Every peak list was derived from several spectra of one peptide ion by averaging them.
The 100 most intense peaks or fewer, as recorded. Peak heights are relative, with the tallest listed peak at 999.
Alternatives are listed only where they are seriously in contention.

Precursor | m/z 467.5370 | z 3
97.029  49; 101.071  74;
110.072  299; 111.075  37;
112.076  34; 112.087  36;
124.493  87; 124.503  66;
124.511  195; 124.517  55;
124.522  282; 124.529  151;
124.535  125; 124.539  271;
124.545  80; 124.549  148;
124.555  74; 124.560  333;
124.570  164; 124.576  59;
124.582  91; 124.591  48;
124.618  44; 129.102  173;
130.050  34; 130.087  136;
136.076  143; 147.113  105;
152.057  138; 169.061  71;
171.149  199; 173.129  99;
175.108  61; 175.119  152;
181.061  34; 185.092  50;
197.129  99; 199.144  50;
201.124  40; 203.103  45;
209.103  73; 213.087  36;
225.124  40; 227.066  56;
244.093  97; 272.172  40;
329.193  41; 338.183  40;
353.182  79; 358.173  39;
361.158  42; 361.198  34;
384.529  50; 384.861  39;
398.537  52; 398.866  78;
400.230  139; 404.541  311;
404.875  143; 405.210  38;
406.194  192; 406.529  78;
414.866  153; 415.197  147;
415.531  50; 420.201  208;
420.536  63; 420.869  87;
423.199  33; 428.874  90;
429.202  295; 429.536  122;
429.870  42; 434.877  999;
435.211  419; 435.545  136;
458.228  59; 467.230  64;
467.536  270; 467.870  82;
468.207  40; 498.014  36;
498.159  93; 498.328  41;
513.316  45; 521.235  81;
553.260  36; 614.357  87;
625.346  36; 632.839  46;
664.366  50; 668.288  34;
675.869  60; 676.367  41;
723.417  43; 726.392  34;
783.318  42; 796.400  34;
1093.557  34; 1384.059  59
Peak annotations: 147.113 y1+, 553.260 y4+, 668.288 y5+, 783.318 y6+, 358.173 b3+, 521.235 b4+, 129.102 y1-H2O+, 130.087 y1-NH3+, 467.536 precursor+++, 136.076 Y immonium, 467.870 precursor+++ isotope, 468.207 precursor+++ 2nd isotope
Assignment: KNDYPDDYNEK - 90%
Chemical formula: C60H85N15O24; Calculated monoisotopic mass: 1399.5892 Da; Intensity explained: 11%; Cleavages seen: 6 of 10; Species: Escherichia coli; Order taken from the database: K1-D3, Y8-E10

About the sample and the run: Biological source: Escherichia coli. Fragmentation used: HCD.